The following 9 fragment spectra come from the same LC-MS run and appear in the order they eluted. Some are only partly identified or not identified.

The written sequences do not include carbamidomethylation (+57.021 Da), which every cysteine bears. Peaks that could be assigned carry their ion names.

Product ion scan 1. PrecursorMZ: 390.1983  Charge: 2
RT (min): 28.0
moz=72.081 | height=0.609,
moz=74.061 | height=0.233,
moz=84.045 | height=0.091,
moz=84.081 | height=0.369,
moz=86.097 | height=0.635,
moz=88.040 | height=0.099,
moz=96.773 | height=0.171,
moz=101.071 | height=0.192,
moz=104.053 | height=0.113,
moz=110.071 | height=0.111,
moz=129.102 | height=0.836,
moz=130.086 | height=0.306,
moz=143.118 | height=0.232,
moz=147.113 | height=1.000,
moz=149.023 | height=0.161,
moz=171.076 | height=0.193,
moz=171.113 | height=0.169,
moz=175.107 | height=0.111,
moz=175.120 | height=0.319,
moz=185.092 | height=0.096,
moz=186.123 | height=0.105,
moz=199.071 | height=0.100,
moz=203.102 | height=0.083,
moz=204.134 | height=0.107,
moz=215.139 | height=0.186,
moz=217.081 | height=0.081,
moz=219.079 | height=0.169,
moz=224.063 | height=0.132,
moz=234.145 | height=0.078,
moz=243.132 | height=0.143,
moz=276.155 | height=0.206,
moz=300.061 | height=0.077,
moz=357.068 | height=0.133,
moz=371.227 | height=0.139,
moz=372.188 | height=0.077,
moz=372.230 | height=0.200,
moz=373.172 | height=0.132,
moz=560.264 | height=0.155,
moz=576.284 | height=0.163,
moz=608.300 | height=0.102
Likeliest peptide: no reliable match

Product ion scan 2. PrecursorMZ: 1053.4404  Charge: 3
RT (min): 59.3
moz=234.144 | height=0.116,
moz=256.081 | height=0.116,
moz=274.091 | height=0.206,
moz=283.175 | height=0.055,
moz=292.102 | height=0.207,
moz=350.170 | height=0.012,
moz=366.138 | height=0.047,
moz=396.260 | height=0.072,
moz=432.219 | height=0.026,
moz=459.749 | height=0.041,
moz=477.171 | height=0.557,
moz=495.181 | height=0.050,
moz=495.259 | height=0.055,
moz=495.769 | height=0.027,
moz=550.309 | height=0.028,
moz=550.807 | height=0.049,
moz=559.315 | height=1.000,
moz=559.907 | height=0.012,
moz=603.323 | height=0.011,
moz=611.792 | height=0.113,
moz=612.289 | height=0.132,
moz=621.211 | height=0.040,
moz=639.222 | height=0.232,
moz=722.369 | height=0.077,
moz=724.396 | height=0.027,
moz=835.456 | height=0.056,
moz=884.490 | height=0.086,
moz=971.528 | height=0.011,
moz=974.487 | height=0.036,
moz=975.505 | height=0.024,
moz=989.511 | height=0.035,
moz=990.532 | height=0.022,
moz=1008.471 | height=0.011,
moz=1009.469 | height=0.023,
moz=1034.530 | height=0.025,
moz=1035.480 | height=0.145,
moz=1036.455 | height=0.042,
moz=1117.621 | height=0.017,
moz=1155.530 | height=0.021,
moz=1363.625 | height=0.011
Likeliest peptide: no peptide assigned

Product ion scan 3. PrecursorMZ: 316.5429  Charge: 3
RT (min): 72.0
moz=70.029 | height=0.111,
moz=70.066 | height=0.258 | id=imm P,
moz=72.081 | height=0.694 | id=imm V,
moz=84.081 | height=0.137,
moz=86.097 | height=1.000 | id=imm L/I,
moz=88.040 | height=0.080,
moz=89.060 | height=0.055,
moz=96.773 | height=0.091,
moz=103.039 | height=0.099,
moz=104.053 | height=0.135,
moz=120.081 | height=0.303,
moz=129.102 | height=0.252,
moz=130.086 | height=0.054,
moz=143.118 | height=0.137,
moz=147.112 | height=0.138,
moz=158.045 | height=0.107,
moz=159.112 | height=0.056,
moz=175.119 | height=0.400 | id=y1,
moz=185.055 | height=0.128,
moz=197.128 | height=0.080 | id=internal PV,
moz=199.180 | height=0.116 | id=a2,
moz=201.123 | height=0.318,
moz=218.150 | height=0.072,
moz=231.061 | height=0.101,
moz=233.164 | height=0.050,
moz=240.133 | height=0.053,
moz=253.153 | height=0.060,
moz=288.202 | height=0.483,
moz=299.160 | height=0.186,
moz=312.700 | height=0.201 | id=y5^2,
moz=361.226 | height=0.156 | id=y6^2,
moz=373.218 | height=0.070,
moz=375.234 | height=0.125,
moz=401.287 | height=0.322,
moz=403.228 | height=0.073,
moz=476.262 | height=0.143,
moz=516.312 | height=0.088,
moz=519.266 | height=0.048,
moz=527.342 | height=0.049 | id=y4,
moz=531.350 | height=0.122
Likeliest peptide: ILPPPVRR, more likely than not

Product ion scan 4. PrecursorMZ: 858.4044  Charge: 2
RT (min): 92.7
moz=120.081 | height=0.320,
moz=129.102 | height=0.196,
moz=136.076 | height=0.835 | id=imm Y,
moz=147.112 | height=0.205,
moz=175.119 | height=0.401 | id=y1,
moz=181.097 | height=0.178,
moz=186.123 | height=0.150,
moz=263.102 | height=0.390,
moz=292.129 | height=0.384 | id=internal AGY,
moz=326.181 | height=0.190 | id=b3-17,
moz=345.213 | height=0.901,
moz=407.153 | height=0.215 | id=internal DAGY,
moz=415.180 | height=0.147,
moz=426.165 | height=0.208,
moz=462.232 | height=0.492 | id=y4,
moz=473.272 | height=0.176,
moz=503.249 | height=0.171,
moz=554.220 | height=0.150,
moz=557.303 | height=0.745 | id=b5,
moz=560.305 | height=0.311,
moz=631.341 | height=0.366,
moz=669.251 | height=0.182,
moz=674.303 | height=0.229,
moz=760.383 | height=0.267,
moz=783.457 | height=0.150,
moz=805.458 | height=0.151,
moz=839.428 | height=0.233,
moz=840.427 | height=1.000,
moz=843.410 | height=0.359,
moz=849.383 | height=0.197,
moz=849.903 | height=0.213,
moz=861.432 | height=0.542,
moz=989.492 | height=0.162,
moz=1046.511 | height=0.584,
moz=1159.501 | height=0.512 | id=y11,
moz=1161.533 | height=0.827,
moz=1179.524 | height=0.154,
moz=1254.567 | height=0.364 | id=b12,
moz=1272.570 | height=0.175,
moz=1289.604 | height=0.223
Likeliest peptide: SRVVDAGYAGYDSAER, about even

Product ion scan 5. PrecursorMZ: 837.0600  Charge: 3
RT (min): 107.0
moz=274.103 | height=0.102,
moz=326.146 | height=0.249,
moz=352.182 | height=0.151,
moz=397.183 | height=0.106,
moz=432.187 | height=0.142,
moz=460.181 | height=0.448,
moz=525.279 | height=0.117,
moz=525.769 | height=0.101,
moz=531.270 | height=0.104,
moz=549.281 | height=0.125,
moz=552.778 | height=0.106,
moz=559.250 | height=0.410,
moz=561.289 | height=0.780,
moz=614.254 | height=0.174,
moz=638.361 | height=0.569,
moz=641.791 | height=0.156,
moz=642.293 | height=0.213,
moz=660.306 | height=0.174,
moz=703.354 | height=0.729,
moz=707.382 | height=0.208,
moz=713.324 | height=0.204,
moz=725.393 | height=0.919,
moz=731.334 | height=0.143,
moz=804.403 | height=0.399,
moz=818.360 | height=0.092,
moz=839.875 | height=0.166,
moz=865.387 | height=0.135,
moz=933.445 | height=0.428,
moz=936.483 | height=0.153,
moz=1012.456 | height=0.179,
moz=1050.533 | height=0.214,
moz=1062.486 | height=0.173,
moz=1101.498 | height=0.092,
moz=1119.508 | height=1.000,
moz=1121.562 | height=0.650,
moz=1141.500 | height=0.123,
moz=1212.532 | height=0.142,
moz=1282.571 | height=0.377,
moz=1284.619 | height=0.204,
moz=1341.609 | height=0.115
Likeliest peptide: no peptide assigned

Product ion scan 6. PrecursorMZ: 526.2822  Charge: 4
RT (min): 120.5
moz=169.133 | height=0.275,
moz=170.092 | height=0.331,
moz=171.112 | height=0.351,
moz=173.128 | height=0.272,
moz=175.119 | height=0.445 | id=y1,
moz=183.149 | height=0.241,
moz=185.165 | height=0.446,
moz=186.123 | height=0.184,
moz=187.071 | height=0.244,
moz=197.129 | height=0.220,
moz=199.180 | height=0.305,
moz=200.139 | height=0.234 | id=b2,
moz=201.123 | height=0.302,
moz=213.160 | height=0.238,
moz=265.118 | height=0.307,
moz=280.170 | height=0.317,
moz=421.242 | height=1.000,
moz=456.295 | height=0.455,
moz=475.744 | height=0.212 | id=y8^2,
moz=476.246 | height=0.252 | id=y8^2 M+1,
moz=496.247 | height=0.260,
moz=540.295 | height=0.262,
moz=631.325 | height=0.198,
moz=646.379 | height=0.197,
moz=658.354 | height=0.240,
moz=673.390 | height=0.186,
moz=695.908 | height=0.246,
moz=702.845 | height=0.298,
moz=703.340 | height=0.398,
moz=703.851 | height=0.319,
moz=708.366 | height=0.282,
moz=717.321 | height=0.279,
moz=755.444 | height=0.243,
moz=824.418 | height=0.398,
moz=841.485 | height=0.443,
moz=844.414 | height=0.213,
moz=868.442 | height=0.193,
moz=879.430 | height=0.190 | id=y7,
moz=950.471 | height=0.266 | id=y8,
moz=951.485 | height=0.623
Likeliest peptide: AKPVPVTTATWACSTDKLR, about even

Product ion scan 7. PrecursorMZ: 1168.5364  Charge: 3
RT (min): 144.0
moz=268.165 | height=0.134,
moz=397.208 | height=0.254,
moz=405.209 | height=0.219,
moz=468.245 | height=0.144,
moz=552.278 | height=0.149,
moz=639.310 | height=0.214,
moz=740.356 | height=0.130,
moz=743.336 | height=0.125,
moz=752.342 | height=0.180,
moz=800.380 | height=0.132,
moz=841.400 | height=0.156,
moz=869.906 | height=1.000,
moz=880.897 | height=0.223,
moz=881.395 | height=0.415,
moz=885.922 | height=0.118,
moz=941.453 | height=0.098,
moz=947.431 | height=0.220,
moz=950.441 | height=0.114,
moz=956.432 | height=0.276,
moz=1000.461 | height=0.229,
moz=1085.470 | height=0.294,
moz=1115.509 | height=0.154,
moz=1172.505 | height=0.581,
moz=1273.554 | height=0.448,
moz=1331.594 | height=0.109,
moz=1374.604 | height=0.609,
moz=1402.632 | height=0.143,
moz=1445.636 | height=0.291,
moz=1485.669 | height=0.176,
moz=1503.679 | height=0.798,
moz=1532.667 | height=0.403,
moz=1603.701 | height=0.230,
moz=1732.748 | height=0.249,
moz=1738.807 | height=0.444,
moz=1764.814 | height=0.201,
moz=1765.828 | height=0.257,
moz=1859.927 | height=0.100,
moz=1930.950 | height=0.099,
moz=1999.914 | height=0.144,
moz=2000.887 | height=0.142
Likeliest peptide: unassigned

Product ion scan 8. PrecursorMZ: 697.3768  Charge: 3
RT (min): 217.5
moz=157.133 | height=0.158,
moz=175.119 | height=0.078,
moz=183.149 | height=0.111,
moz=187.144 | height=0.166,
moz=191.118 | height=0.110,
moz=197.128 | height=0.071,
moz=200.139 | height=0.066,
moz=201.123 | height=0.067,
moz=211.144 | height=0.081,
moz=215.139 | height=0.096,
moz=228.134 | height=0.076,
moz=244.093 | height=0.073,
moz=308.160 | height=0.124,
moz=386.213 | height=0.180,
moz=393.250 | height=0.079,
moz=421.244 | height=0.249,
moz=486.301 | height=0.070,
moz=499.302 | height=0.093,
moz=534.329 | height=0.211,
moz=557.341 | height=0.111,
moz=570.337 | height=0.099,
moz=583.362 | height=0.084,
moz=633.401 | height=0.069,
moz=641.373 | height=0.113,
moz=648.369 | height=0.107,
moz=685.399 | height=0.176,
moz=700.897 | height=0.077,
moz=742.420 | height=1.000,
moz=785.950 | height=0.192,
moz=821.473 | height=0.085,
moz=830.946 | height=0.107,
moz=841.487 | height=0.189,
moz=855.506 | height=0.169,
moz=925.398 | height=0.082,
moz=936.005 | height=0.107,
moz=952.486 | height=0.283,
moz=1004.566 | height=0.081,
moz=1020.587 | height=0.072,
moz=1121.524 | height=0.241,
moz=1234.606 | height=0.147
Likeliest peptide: unassigned

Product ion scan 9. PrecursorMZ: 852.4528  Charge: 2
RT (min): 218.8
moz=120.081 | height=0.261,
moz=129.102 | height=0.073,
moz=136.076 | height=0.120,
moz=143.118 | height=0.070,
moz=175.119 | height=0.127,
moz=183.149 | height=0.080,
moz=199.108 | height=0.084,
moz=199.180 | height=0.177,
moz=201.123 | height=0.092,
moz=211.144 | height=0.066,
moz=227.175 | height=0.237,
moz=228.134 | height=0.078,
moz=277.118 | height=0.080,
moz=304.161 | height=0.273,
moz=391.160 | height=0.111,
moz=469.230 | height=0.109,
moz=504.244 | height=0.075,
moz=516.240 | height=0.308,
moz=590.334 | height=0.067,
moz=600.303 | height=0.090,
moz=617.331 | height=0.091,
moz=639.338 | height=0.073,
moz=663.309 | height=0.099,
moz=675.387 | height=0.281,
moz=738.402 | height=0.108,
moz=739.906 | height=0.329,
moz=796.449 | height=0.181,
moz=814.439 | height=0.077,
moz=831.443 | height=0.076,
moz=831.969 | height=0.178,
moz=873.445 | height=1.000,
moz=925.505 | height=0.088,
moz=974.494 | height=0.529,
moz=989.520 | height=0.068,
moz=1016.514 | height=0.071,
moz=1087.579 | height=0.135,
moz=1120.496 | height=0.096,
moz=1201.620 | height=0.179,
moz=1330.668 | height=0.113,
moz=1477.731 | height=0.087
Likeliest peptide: no confident match

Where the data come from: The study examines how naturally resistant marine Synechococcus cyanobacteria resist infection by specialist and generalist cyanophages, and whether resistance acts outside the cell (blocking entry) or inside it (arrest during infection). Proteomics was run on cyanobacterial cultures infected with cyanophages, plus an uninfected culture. The sample: organism: Synechococcus; treatment: cyanophage infection. Digestion of the proteins employed trypsin. Data were collected with HCD fragmentation on Q Exactive.